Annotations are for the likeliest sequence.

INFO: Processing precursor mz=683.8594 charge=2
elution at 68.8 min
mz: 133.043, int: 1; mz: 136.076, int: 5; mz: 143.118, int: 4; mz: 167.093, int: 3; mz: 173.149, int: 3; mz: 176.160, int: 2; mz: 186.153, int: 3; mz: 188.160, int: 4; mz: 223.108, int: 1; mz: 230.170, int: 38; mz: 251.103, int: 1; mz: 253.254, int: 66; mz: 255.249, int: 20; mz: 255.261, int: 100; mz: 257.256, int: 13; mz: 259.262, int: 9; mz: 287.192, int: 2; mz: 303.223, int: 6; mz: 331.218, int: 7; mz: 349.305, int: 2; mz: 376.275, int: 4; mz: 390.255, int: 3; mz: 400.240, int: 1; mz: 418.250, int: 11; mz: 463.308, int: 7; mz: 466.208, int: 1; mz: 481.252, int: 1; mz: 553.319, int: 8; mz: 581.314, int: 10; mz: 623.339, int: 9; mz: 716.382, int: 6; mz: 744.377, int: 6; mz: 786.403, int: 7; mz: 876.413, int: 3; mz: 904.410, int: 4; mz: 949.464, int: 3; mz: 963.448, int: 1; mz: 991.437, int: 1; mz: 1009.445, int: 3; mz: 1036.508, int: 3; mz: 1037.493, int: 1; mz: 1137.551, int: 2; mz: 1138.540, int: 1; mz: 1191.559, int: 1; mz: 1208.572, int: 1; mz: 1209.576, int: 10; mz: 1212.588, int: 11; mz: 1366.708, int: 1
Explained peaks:
m/z 376.275: y1 +K[TMT6plex]
m/z 463.308: y2 +S
m/z 623.339: y3 +C[Carbamidomethyl]
m/z 786.403: y4 +Y
m/z 949.464: y5 +Y
m/z 331.218: b1 +[TMT6plex]-T
m/z 418.250: b2 +S
m/z 581.314: b3 +Y
m/z 744.377: b4 +Y
m/z 904.410: b5 +C[Carbamidomethyl]
m/z 991.437: b6 +S
m/z 400.240: b2-H2O
m/z 303.223: a1
m/z 390.255: a2
m/z 553.319: a3
m/z 716.382: a4
m/z 876.413: a5
m/z 963.448: a6
m/z 1366.708: p
m/z 133.043: C(cam) immonium
m/z 136.076: Y immonium
m/z 230.170: whole tag
Peptide: [TMT6plex]-TSYYC[Carbamidomethyl]SK[TMT6plex]
P(correct): 99%
Lower-ranked matches: none in contention
PTMs: a TMT 6/10/11-plex tag on the N-terminus, carbamidomethylation on C5 and a TMT 6/10/11-plex tag on K7 | Theoretical neutral mass: 1365.7004 Da | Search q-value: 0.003 | Peptide ends: one end was not made by the enzyme | Order not fixed by the main ion series: none

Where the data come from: The biological material was derived from Mytilus galloprovincialis. Sample conditions: run type: fraction series; material: hemocytes; tmt mix: 5 control and 5 Vibrio splendidus infected pools; fraction: high pH fraction 5. Enzyme used for proteolysis: trypsin. Instrument for these spectra: LTQ Orbitrap Elite.